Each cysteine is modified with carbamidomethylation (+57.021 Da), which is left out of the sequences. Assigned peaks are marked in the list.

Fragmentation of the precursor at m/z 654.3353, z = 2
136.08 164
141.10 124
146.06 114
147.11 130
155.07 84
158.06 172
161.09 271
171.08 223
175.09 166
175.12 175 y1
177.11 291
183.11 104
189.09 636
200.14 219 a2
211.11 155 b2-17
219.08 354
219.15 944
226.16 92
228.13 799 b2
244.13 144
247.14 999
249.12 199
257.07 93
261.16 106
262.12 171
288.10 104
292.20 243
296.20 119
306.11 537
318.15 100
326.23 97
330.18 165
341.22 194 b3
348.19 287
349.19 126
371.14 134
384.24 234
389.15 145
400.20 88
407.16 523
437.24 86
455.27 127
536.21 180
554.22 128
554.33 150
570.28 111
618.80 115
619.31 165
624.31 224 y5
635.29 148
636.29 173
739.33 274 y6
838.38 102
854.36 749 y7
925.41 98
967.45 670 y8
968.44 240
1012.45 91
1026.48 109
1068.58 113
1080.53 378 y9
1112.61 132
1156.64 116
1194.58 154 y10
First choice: INLLDDNSFTR
ID confidence: 99%
Other candidates: none
Mods: none
Elemental formula: C56H90N16O20
Theoretical neutral mass: 1306.6517 Da
Matched intensity: 27%
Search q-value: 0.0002
Neutral mass: 1306.656 Da

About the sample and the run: The proteins had been digested by trypsin. Fragment spectra were generated by HCD and measured on Orbitrap Exploris 240.